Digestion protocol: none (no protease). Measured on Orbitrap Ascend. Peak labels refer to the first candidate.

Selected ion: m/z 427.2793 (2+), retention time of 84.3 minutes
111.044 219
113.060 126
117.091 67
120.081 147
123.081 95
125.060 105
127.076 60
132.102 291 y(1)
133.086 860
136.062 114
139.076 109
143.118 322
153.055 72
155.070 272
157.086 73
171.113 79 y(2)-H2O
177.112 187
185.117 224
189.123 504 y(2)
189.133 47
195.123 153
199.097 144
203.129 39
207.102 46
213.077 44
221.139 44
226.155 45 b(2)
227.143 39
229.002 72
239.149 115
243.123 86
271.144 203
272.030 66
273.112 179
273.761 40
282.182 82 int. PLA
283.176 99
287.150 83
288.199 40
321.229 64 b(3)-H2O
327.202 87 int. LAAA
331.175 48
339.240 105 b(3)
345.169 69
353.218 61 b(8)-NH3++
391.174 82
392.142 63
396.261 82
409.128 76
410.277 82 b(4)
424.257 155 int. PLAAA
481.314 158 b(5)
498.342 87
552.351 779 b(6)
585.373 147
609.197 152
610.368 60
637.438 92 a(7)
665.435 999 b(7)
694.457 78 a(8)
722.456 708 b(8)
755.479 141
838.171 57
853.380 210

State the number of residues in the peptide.
9 residues.

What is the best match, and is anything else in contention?
1) KPLAAALGL, very strong, 99%

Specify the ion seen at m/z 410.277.
The peak at m/z 410.277 comes from b(4), that is, the first 4 residues (KPLA), charge 1+.

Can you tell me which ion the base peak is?
The ion observed at m/z 665.435 is b(7). It represents the first 7 residues (KPLAAAL), charge 1+.

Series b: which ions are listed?
b2, b3, b4, b5, b6, b7 and b8.